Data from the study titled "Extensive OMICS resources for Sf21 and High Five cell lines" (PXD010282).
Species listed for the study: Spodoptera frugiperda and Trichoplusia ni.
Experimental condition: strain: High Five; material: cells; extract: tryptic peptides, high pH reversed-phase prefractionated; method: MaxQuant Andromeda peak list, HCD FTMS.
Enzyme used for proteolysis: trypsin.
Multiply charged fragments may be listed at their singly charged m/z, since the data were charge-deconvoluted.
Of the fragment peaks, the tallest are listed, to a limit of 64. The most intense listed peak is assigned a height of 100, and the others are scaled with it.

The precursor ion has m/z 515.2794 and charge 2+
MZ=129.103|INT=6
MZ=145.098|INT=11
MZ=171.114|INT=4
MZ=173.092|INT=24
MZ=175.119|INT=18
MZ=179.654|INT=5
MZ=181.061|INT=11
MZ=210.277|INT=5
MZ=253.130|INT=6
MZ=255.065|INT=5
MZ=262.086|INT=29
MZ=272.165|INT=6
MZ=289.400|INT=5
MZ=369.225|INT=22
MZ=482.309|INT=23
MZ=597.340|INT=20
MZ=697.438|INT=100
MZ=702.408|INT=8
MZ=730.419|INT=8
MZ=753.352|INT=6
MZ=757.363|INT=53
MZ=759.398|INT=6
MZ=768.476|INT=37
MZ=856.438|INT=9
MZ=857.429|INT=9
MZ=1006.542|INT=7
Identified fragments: 175.119 y1 | 262.086 b2 | 697.438 y6 | 768.476 y7
Peptide: NM[Oxidation]APLIQAR
Match confidence: 90%
Modified residues: oxidation on M2
Theoretical neutral mass: 1028.5437 Da
Share of listed intensity explained: 41%
Residues the ladder does not order: N1-M2, P4-A8